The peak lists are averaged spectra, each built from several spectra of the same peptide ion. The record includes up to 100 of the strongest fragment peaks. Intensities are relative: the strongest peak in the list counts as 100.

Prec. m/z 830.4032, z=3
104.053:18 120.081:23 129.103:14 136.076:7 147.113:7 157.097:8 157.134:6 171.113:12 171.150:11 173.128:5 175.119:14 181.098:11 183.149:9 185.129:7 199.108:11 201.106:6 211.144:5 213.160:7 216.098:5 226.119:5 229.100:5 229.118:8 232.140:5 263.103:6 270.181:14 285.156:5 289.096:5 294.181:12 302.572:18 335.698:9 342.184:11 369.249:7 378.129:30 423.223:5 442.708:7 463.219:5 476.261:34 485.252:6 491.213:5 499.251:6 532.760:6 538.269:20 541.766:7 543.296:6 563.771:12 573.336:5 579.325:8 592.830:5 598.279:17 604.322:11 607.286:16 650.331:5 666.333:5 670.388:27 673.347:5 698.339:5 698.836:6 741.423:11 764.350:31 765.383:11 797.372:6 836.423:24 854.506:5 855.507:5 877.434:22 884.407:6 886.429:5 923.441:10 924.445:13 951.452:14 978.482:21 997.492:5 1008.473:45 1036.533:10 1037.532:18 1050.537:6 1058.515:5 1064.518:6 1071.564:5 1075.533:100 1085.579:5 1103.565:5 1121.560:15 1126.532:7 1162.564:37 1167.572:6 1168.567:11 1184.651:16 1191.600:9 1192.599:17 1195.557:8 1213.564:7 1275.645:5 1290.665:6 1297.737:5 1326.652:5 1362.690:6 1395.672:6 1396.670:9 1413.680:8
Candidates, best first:
1. MPIN(deam)GFHSLESLSPTLC(cam)QPFGR - very high, 99%
Modifications: deamidation on N4 and carbamidomethylation on C17 | Formula: C110H169N29O33S2 | Calculated monoisotopic mass: 2488.1879 Da | Bonds covered: 13 of 21 | Residues the ladder does not order: M1-P2, N4-E10, P19-F20
Peak assignments: y1 = 175.119, y2 = 232.140, y4 = 476.261, y5 = 604.322, y6 = 764.350, y7 = 877.434, y8 = 978.482, y9 = 1075.533, y9(2+) = 538.269, y10 = 1162.564, y11 = 1275.645, y12 = 1362.690, b2 = 229.100, b3 = 342.184, y9-NH3 = 1058.515, b13-H2O(2+) = 698.836, a2 = 201.106, internal FHSL = 485.252, M immonium = 104.053, F immonium = 120.081

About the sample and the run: The analysed material came from Escherichia coli. Fragmentation by HCD.